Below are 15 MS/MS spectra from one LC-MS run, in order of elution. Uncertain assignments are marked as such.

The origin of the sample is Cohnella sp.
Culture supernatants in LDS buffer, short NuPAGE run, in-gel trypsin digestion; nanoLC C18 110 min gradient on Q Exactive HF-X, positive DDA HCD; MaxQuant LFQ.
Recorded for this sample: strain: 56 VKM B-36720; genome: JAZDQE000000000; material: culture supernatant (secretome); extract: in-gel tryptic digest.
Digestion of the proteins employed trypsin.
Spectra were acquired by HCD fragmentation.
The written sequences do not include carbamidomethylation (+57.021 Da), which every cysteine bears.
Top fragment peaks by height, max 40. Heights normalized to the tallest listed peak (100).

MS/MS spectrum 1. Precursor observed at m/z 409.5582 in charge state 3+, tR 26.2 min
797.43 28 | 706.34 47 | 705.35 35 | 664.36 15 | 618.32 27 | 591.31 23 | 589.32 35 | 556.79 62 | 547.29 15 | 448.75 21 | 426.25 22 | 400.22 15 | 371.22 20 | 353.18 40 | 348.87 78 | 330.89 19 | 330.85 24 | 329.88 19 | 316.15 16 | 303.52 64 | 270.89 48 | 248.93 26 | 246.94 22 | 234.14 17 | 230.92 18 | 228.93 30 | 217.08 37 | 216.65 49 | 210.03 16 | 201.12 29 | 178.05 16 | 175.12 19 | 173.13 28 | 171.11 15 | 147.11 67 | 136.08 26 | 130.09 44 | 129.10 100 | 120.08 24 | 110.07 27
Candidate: ISEVAHNIQSK as its M+1 isotope, 99%
Order taken from the database: A5-H6, N7-Q9
What each peak is: 129.10 (y1-H2O+), 147.11 (y1+), 556.79 (y10++), 130.09 (y1-NH3+), 589.32 (y5+), 201.12 (b2+), 797.43 (y7+), 173.13 (a2+), 110.07 (immonium H), 448.75 (y8++), 234.14 (y2+), 316.15 (internal SEV)

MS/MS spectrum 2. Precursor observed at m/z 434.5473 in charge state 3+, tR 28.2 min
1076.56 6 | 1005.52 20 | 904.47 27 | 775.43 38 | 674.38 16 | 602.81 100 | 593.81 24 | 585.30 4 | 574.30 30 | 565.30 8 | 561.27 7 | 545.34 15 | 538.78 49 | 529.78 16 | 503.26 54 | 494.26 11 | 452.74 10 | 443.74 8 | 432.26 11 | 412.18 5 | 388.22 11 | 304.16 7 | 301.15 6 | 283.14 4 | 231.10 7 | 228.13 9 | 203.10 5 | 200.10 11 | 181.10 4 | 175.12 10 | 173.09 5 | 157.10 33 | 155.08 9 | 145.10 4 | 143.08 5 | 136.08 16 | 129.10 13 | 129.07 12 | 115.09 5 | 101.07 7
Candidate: unassigned

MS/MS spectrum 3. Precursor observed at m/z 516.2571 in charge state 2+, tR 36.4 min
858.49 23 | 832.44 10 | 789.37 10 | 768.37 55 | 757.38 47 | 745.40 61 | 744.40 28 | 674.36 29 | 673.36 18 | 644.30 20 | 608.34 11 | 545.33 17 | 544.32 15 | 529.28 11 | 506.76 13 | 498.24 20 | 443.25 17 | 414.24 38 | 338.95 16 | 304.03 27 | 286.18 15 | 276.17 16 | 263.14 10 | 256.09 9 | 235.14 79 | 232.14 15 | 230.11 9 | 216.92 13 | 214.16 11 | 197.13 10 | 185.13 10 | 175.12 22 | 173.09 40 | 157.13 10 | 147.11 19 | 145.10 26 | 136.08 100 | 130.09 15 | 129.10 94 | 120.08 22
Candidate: YVCYQGLK as its M+1 isotope, 60%
What each peak is: 136.08 (immonium Y), 129.10 (y1-H2O+), 235.14 (a2+), 768.37 (y6+), 147.11 (y1+), 130.09 (y1-NH3+), 506.76 (precursor-H2O++), 608.34 (y5+), 263.14 (b2+)

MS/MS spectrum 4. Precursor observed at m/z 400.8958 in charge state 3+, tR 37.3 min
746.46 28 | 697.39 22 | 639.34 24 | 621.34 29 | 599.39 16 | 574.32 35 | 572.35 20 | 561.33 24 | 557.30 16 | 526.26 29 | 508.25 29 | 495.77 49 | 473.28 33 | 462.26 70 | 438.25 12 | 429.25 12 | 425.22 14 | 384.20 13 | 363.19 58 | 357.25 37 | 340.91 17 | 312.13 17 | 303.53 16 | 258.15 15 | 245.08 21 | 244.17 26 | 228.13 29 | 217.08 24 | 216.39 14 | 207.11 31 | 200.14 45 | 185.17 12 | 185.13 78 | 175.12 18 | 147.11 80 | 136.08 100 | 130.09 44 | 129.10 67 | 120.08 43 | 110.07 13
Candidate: SSHITLVVSEK as its M+1 isotope, 99%
Order taken from the database: S1-H3, S9-E10
What each peak is: 147.11 (y1+), 462.26 (y4+), 129.10 (y1-H2O+), 363.19 (y3+), 130.09 (y1-NH3+), 621.34 (b6-H2O+), 508.25 (b5-H2O+), 526.26 (b5+), 639.34 (b6+), 561.33 (y5+), 312.13 (b3+), 258.15 (y2-H2O+), 425.22 (b4+), 110.07 (immonium H)

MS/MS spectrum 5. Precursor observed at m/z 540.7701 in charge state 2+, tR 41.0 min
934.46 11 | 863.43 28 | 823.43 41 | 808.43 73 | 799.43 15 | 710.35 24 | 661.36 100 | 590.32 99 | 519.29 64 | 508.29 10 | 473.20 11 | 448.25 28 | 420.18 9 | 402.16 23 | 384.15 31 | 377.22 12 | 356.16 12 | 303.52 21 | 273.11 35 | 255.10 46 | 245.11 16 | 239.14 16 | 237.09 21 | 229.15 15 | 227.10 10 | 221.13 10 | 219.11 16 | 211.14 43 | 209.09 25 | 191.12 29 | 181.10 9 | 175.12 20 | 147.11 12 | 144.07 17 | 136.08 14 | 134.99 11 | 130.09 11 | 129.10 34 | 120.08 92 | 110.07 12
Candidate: [Acetyl]-ETFAAAATTR, 75%
What each peak is: 661.36 (y7+), 590.32 (y6+), 120.08 (immonium F), 808.43 (y8+), 519.29 (y5+), 255.10 (b2-H2O+), 273.11 (b2+), 191.12 (internal FA-CO), 448.25 (y4+), 402.16 (b3-H2O+), 175.12 (y1+), 144.07 (a1+), 219.11 (internal FA), 245.11 (a2+), 377.22 (y3+), 473.20 (b4-H2O+), 420.18 (b3+)

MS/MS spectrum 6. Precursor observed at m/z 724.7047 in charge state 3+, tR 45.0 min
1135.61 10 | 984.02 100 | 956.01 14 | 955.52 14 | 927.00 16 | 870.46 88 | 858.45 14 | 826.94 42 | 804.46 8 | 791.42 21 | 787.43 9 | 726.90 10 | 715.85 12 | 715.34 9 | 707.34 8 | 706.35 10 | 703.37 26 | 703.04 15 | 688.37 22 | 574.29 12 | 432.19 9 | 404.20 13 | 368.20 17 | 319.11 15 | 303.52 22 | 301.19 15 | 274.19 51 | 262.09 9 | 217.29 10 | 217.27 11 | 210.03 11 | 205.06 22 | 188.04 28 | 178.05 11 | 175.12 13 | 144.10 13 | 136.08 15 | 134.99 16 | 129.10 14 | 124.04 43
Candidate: GM[Oxidation]GGLSAEERPVIGQVANDVR as its M+1 isotope, 99%
Order taken from the database: G1-M2, E9-I13, G14-V16, A17-D19
What each peak is: 984.02 (y19++), 870.46 (y16++), 274.19 (y2+), 826.94 (y15++), 703.37 (precursor-CH4SO+++ 13C), 205.06 (b2+), 791.42 (y14++), 368.20 (b5-CH4SO+), 927.00 (y17++), 319.11 (b4+), 703.04 (precursor-CH4SO+++), 858.45 (y8+), 955.52 (y18++), 404.20 (a5+), 175.12 (y1+), 574.29 (y5+), 726.90 (y13++), 262.09 (b3+), 432.19 (b5+)

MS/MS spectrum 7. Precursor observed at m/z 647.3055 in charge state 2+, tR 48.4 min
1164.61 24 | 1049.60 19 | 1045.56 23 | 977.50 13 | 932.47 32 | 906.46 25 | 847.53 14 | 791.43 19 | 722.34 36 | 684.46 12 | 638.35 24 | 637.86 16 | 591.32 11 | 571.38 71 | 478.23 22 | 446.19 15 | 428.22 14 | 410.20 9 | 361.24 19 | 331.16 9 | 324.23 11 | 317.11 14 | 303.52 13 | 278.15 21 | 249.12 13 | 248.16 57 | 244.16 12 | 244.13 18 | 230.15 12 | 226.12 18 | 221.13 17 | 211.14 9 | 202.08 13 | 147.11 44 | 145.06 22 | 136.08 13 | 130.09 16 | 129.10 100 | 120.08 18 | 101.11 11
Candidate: SGGDADGLIAE[Methyl]M[Oxidation]K, 80%
What each peak is: 129.10 (y1-H2O+), 147.11 (y1+), 906.46 (y8+), 145.06 (b2+), 791.43 (y7+), 130.09 (y1-NH3+), 317.11 (b4+), 202.08 (b3+), 977.50 (y9+), 230.15 (y2-CH4SO+), 101.11 (immonium K)

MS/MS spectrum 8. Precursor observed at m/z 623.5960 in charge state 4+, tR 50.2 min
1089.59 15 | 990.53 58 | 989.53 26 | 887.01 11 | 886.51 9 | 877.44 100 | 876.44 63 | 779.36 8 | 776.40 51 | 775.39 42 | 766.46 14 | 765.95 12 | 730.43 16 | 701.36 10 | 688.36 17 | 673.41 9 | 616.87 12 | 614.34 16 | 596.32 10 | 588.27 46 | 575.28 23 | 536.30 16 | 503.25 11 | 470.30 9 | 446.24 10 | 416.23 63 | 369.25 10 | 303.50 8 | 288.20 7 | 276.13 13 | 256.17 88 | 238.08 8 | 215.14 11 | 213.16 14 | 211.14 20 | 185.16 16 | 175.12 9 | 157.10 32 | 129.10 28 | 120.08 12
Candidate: FQLAGHRPVILIGGATGTIGDPSGR as its M+1 isotope, 90%
Order taken from the database: F1-Q2, L3-L11, T16-T18, G20-D21, P22-G24
What each peak is: 416.23 (y4+), 990.53 (b9-NH3+ 13C), 588.27 (y6+), 989.53 (b9-NH3+), 730.43 (b14++), 766.46 (b15++ 13C), 276.13 (b2+), 616.87 (b11++), 120.08 (immonium F), 765.95 (b15++), 887.01 (b18-H2O++ 13C), 701.36 (y7+), 673.41 (b12++), 175.12 (y1+), 886.51 (b18-H2O++)

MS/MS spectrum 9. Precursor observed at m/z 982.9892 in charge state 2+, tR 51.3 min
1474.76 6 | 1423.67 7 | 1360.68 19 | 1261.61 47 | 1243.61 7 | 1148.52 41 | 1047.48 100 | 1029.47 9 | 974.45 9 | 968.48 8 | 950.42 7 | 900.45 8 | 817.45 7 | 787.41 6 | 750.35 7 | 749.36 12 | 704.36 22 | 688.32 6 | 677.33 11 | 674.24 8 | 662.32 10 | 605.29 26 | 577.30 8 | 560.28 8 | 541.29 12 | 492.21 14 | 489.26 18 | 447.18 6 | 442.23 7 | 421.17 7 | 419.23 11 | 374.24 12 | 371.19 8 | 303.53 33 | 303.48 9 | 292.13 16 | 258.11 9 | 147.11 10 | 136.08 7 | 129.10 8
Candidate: AYGAELVLTPGSEGMN[Deamidated]GAVK, 98%
Precursor error: +3.9 ppm | Order taken from the database: A1-G3, A4-E5, G11-E13, G14-M15, G17-V19
What each peak is: 1047.48 (y11+), 1261.61 (y13+), 1148.52 (y12+), 605.29 (b6+), 704.36 (b7+), 1360.68 (y14+), 489.26 (y5+), 292.13 (b3+), 492.21 (b5+), 374.24 (y4+), 677.33 (y7+), 147.11 (y1+), 258.11 (internal GAE), 1029.47 (y11-H2O+), 129.10 (y1-H2O+), 371.19 (internal GAEL), 577.30 (a6+), 136.08 (immonium Y), 1243.61 (y13-H2O+), 421.17 (internal YGAE), 817.45 (b8+), 950.42 (y10+)

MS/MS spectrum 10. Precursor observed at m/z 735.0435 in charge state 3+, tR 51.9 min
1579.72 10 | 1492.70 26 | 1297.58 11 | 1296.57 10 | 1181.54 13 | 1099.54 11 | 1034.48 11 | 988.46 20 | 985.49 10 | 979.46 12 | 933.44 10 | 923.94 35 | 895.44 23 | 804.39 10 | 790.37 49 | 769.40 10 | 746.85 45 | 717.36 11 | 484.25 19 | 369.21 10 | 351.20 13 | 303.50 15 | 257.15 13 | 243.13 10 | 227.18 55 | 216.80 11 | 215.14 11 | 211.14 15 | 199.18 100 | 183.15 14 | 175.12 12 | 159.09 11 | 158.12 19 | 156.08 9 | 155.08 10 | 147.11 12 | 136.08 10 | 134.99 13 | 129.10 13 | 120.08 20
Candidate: ILEGPISPVDFTEEDDAAKR as its M+1 isotope, 90%
Order taken from the database: P5-I6, P8-V9, E14-K19
What each peak is: 199.18 (a2+), 227.18 (b2+), 790.37 (y14++), 746.85 (y13++), 923.94 (y17++), 1492.70 (y13+), 895.44 (y16++), 120.08 (immonium F), 988.46 (y18++), 211.14 (internal PI), 183.15 (internal PI-CO), 1181.54 (y10+), 979.46 (y18-H2O++), 175.12 (y1+), 1034.48 (y9+), 1297.58 (y11+ 13C), 215.14 (internal LE-CO), 155.08 (internal GP), 1296.57 (y11+), 1579.72 (y14+), 804.39 (y7+), 243.13 (internal LE), 933.44 (y8+)

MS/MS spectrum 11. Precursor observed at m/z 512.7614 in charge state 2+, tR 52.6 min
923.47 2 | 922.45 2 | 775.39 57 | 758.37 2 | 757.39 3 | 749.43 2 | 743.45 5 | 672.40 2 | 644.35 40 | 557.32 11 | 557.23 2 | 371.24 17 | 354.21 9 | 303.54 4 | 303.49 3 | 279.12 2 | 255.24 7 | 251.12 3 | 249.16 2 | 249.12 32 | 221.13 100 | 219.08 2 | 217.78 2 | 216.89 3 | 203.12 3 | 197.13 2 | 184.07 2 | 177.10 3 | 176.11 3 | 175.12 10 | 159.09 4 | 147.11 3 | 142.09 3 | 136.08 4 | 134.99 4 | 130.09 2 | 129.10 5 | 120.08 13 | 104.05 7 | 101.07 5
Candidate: TFMSWPVR as its M+1 isotope, 99%
Order taken from the database: P6-V7
What each peak is: 221.13 (a2+), 775.39 (y6+), 644.35 (y5+), 249.12 (b2+), 371.24 (y3+), 120.08 (immonium F), 557.32 (y4+), 175.12 (y1+), 354.21 (y3-NH3+), 104.05 (immonium M), 159.09 (immonium W), 757.39 (y6-H2O+), 251.12 (internal FM-CO), 279.12 (internal FM), 219.08 (internal MS), 197.13 (internal PV), 922.45 (y7+)

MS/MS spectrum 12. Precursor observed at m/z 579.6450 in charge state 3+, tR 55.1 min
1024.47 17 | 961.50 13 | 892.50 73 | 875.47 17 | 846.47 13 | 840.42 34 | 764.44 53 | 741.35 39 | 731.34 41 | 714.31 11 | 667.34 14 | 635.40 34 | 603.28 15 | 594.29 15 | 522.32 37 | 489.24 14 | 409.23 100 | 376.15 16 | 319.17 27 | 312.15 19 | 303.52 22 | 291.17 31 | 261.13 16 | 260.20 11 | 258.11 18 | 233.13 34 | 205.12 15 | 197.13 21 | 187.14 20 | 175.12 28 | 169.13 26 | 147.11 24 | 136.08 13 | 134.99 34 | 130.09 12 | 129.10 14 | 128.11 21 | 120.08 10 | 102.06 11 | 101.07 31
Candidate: M[Oxidation]LDINQIQEIIPHR as its M+1 isotope, 99%
Order taken from the database: M1-L2, P12-H13
What each peak is: 409.23 (y3+), 892.50 (y7+), 764.44 (y6+), 731.34 (b6+), 522.32 (y4+), 635.40 (y5+), 233.13 (a2+), 101.07 (immonium Q), 175.12 (y1+), 197.13 (b2-CH4SO+), 312.15 (b3-CH4SO+), 258.11 (internal QE), 875.47 (y7-NH3+), 261.13 (b2+), 376.15 (b3+), 603.28 (b5+), 205.12 (y3++), 489.24 (b4+), 667.34 (b6-CH4SO+), 714.31 (b6-NH3+), 102.06 (immonium E)

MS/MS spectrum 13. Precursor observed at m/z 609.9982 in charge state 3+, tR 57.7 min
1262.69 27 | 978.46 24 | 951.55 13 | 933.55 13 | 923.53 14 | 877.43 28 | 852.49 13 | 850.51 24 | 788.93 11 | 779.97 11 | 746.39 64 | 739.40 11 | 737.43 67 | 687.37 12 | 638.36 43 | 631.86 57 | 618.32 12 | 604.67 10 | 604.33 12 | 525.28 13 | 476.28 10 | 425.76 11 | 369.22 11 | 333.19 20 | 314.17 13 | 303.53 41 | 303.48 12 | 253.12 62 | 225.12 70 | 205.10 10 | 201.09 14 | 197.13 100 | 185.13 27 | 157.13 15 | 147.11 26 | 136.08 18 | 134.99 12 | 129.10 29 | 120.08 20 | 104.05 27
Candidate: no reliable match

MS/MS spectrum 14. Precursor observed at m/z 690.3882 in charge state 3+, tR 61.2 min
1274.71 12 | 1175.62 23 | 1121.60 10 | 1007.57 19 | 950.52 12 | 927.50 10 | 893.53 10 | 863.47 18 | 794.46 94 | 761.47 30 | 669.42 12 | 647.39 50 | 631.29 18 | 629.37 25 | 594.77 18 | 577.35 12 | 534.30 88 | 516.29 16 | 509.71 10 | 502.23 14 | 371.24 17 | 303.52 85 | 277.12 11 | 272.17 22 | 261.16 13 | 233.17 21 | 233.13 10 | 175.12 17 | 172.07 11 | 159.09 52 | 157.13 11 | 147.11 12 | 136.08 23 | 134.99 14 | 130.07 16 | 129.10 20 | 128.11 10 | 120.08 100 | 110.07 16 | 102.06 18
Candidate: LAALHAALWNGGVFLYVPR as its M+1 isotope, 98%
Order taken from the database: L1-A6, A7-L8
What each peak is: 120.08 (immonium F), 794.46 (y6+), 534.30 (y4+), 159.09 (immonium W), 647.39 (y5+), 761.47 (b8+), 136.08 (immonium Y), 1175.62 (b12+), 272.17 (y2+), 233.17 (internal FL-CO), 1007.57 (y9+), 371.24 (y3+), 175.12 (y1+), 516.29 (y4-H2O+), 110.07 (immonium H), 261.16 (internal FL), 1274.71 (b13+), 577.35 (b6+), 172.07 (internal NG), 157.13 (a2+), 893.53 (y7+), 1121.60 (y10+)

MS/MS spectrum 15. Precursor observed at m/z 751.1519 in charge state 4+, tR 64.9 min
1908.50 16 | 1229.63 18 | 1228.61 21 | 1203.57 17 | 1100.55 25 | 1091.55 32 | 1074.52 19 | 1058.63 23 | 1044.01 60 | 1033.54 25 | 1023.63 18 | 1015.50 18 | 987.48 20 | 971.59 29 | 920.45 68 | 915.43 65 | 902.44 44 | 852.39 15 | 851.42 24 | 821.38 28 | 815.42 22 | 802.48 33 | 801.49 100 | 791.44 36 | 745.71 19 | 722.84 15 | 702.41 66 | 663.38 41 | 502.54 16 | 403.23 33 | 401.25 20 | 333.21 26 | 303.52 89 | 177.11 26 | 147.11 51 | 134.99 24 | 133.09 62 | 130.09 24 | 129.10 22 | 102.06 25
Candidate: KALESDNLDEIKAASDELSGIVQQLSVK as its M+1 isotope, 90%
Order taken from the database: K1-I11, K12-L18, Q23-L25, S26-V27
What each peak is: 801.49 (y7+), 702.41 (y6+), 1044.01 (b20++), 147.11 (y1+), 1091.55 (b21-H2O++), 971.59 (y9+), 333.21 (y3+), 1100.55 (b21++), 102.06 (immonium E), 130.09 (y1-NH3+), 1058.63 (y10+), 129.10 (y1-H2O+), 1228.61 (b11+), 401.25 (y7++), 1015.50 (b19++)